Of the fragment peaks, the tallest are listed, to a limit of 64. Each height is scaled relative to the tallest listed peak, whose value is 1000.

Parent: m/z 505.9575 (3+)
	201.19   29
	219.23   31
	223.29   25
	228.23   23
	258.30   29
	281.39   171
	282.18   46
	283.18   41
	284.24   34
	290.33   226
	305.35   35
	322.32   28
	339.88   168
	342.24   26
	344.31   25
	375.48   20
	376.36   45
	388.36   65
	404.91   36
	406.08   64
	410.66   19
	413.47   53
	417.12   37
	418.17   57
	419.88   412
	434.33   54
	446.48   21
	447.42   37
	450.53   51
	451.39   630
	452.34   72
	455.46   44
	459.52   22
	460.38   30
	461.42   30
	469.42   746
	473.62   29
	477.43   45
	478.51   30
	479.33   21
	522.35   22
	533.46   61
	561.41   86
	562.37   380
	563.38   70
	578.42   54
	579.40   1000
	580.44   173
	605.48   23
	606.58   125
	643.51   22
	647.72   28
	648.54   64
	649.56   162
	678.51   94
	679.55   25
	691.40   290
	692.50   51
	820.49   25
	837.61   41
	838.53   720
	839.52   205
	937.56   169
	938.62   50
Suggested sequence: (itraq8)-EQEFVQK(itraq8)
Certainty: 99%
Modifications: an iTRAQ 8-plex tag on the N-terminus and an iTRAQ 8-plex tag on K7
Formula: C54[13C]14H110N16[15N]2O20
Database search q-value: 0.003
Precursor neutral mass: 1514.851 Da
Cleavage: one end was not made by the enzyme
Residues whose order the peaks leave open: E1-Q2
Ion assignments:
mz,ion
290.33,y2++
339.88,y3++
413.47,y4++
419.88,b4++
451.39,y1
452.34,y1 isotope
469.42,b5++
561.41,y2-H2O
562.37,b2
563.38,b2 isotope
579.40,y2
580.44,y2 isotope
678.51,y3
679.55,y3 isotope
691.40,b3
692.50,b3 isotope
820.49,b4-H2O
838.53,b4
839.52,b4 isotope
937.56,b5
938.62,b5 isotope

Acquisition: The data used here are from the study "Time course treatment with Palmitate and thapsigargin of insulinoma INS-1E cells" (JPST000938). Organism(s): Rattus rattus. Sample conditions: material: INS-1E insulinoma cells; strain: INS-1E. For digestion, trypsin was used. Mass spectrometer LTQ Orbitrap Velos, fragmentation CID. Low-resolution MS/MS; allow 0.5 m/z on fragment masses.